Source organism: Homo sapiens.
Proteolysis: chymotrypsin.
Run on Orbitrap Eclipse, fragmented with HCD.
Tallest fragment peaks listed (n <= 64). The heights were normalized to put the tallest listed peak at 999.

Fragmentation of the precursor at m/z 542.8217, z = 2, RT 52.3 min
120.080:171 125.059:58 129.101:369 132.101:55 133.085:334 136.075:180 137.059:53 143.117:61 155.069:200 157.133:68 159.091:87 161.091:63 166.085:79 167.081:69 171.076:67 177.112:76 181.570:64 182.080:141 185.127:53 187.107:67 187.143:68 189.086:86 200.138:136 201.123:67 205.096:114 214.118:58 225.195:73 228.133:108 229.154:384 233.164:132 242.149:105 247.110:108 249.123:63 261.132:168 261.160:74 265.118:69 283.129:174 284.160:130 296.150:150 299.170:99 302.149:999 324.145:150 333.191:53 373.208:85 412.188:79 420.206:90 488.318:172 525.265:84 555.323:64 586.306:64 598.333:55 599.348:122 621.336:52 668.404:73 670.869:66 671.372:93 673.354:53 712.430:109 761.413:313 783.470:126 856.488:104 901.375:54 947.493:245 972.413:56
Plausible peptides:
1. STLAIKQNPL - 99%
PTMs: none
Molecular formula: C48H85N13O15
Calculated monoisotopic mass: 1083.6288 Da
Mass error: +0.0 ppm
Explained intensity: 17%
Bonds covered: 6 of 9
Protein: UDP-N-acetylglucosamine--peptide N-acetylglucosaminyltransferase 110 kDa subunit (OGT, O15294)
Protein's organism: Homo sapiens
Precursor neutral mass: 1083.629 Da
Fragment ions:
120.080 171 none
125.059 58 none
129.101 369 none
132.101 55 y1
133.085 334 none
136.075 180 none
137.059 53 none
143.117 61 none
155.069 200 none
157.133 68 none
159.091 87 none
161.091 63 a2
166.085 79 none
167.081 69 none
171.076 67 b2-H2O
177.112 76 none
181.570 64 none
182.080 141 none
185.127 53 none
187.107 67 none
187.143 68 none
189.086 86 b2
200.138 136 none
201.123 67 none
205.096 114 none
214.118 58 none
225.195 73 none
228.133 108 none
229.154 384 y2
233.164 132 none
242.149 105 none
247.110 108 none
249.123 63 none
261.132 168 none
261.160 74 none
265.118 69 none
283.129 174 none
284.160 130 b3-H2O
296.150 150 none
299.170 99 none
302.149 999 none
324.145 150 none
333.191 53 none
373.208 85 b4
412.188 79 none
420.206 90 none
488.318 172 none
525.265 84 none
555.323 64 none
586.306 64 none
598.333 55 none
599.348 122 y5
621.336 52 none
668.404 73 none
670.869 66 none
671.372 93 none
673.354 53 none
712.430 109 y6
761.413 313 none
783.470 126 y7
856.488 104 b8
901.375 54 none
947.493 245 none
972.413 56 none